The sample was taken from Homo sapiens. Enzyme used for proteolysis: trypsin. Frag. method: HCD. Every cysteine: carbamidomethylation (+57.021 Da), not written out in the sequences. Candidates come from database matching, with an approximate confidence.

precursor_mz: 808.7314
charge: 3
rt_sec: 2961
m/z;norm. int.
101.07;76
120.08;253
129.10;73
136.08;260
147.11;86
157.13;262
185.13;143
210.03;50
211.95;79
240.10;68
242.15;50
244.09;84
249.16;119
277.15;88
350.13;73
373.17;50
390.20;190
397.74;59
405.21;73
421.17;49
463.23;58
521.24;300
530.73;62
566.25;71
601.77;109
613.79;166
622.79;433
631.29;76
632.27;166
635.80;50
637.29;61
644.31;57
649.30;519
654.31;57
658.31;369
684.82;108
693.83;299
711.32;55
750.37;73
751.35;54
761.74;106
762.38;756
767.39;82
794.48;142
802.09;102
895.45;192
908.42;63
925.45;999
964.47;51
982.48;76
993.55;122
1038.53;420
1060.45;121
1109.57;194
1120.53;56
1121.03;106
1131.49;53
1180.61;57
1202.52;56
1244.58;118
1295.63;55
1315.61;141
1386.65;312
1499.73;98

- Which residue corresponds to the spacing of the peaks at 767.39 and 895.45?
  The distance between the peaks is 128.06, which fits the residue mass of glutamine (Q), 128.06.

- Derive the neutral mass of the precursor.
  2423.172 Da, i.e. (m/z − 1.00728) × 3.

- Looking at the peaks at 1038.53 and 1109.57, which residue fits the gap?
  Gap of 71.04 observed, consistent with residue mass 71.04 for alanine (A).

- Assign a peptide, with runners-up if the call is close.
  1. ALTCAHLQSFDAALYLQMNEK (99%)

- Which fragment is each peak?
  925.45 = y7 | 762.38 = y6 | 649.30 = y5 | 622.79 = b11^2 | 1038.53 = y8 | 658.31 = b12^2 | 1386.65 = b13 | 521.24 = y4 | 693.83 = b13^2 | 157.13 = a2 | 136.08 = imm(Y) | 120.08 = imm(F) | 1109.57 = y9 | 895.45 = b8 | 390.20 = y3 | 632.27 = y5-NH3 | 613.79 = b11-H2O^2 | 185.13 = b2 | 1315.61 = b12 | 249.16 = int. LY-CO | 1244.58 = b11 | 684.82 = b13-H2O^2 | 1121.03 = y19^2+i | 1499.73 = b14 | 277.15 = int. LY | 147.11 = y1 | 244.09 = int. NE | 767.39 = b7 | 101.07 = imm(Q) | 982.48 = b9 | 631.29 = y5-H2O | 405.21 = int. YLQ | 350.13 = int. SFD | 750.37 = b14^2 | 129.10 = y1-H2O | 908.42 = y7-NH3 | 463.23 = y7^2 | 1180.61 = y10 | 654.31 = b6 | 1120.53 = y19^2 | 1295.63 = y11 | 964.47 = b9-H2O | 242.15 = int. LQ | 373.17 = y3-NH3 | 421.17 = int. SFDA